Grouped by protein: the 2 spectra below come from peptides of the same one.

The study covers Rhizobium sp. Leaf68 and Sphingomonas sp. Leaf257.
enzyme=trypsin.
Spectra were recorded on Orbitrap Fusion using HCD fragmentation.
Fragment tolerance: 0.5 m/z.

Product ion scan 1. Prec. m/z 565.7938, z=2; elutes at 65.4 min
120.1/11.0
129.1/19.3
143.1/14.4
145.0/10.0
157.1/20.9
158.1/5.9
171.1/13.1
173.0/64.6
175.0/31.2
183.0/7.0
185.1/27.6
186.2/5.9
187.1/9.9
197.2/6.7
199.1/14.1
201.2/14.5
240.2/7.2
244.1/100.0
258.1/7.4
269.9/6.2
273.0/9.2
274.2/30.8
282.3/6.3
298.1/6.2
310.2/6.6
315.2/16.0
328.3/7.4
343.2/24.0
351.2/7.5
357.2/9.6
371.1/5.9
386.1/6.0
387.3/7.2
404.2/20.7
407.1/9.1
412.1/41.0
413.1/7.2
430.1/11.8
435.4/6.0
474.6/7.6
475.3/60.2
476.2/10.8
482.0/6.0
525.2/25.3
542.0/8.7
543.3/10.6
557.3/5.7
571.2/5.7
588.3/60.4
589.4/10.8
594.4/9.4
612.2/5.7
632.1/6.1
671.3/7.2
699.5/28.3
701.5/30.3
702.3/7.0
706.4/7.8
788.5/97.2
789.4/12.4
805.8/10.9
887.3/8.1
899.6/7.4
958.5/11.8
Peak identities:
a1: 145.0
y1-H2O: 157.1
b1: 173.0
y1: 175.0
b2: 244.1
a3: 315.2
b3: 343.2
y6++: 351.2
y3-NH3: 387.3
y3: 404.2
b4-H2O: 412.1
b4-H2O iso1: 413.1
b4: 430.1
y4: 475.3
y4 iso1: 476.2
b5-H2O: 525.2
b5: 543.3
y5-NH3: 571.2
y5: 588.3
y5 iso1: 589.4
y6: 701.5
y6 iso1: 702.3
y7: 788.5
y7 iso1: 789.4
y9: 958.5
Candidate: (carb)-EAVSLIANDR [0.90]

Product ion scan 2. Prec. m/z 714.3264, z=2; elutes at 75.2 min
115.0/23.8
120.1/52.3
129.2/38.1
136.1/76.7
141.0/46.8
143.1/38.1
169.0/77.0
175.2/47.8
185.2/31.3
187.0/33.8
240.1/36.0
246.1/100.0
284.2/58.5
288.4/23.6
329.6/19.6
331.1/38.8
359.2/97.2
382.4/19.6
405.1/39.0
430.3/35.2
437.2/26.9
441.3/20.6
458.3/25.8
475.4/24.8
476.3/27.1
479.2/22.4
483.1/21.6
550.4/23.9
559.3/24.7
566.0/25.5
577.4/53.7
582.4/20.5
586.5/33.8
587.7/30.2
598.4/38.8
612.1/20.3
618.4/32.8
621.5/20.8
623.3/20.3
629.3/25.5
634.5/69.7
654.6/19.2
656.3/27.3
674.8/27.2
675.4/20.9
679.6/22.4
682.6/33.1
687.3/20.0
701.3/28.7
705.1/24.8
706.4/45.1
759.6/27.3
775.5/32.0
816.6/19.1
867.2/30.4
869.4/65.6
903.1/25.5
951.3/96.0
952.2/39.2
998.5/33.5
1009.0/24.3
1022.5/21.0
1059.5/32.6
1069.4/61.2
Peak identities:
b1: 115.0
immonium Y: 136.1
y1: 175.2
b2: 246.1
a3: 331.1
b3: 359.2
y3: 405.1
b4: 430.3
y4-H2O: 458.3
y4: 476.3
b5: 559.3
y5: 577.4
y6: 706.4
y7: 869.4
y8: 998.5
y9: 1069.4
Candidate: (carb)-AMIAEYETATER [0.90]

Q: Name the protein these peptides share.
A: N-acetyl-gamma-glutamyl-phosphate reductase (argC, A0A147IRH1, Sphingomonas sanguinis).

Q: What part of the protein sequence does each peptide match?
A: EAVSLIANDR (65-74), AMIAEYETATER (154-165).

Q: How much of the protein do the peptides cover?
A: The protein has 308 residues and they cover 22 of them (7%).